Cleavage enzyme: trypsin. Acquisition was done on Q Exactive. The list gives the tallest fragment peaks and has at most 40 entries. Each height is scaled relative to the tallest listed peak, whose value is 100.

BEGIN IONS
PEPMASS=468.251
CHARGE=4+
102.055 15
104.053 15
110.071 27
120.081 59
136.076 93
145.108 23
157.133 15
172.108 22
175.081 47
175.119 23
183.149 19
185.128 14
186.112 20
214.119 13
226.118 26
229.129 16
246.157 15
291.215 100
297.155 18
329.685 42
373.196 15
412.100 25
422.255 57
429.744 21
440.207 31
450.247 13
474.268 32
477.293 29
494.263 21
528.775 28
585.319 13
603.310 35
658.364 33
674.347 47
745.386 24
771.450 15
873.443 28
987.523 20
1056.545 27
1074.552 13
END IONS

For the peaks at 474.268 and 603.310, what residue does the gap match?
The gap amounts to 129.042; the matching residue is glutamate (E) at residue mass 129.043.

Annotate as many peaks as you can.
y1 = 291.215; y2 = 422.255; y3 = 585.319; b1 = 246.157; b3 = 474.268; b4 = 603.310; b5 = 674.347; b6 = 745.386; b7 = 873.443; imm(E) = 102.055; imm(M) = 104.053; imm(Y) = 136.076; intact tag = 145.108

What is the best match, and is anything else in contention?
[iTRAQ4plex]-TVEEAAQLALDYMK[iTRAQ4plex] (high, 99%)